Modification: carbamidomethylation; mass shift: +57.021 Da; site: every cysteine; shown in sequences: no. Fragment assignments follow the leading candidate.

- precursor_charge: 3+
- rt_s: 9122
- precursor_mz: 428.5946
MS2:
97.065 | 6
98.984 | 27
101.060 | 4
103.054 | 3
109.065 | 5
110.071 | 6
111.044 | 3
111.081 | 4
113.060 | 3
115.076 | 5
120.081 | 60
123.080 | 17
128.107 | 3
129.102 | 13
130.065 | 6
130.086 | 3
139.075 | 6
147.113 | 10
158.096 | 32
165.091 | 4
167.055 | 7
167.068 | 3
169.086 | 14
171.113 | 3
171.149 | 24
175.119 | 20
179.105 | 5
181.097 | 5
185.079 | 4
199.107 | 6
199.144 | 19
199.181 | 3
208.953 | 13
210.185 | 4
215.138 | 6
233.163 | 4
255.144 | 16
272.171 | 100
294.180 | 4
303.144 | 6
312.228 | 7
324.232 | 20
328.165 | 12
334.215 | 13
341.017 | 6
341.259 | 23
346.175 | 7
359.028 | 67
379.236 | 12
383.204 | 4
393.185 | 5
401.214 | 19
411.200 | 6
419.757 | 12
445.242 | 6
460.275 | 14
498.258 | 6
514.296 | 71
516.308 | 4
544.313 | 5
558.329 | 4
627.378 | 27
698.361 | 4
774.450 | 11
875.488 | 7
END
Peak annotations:
- 175.12: y1+ +R
- 272.17: y2+ +P
- 401.21: y3+ +E
- 514.30: y4+ +L
- 627.38: y5+ +I
- 774.45: y6+ +F
- 875.49: y7+ +T
- 199.14: b2+ +VV
- 312.23: b3+ +L
- 255.14: y2-NH3+
- 383.20: y3-H2O+
- 171.15: a2+
- 171.11: int PT-CO
- 181.10: int PT-H2O
- 199.11: int PT
- 328.17: int PTF-H2O
- 346.18: int PTF
- 120.08: immonium F
Putative IDs:
1. VVLPTFILEPR, 99%
Mods: none
Chemical formula: C62H102N14O15
Theoretical neutral mass: 1282.7649 Da
Matched intensity: 49%
Cleavages seen: 9 of 10
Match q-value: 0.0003
Protein match: Oxysterol-binding protein-related protein 8 (Osbpl8, B9EJ86)
Organism: Mus musculus
Order taken from the database: none

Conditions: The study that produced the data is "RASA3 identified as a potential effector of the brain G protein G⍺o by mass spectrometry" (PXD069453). Sample origin: Mus musculus. Experimental condition: material: whole brain lysate immunoprecipitate; treatment: control IgG IP; extract: gel plug in-gel tryptic digest. Proteins were cut into peptides with trypsin. Measurements were performed with Q Exactive Plus as the instrument.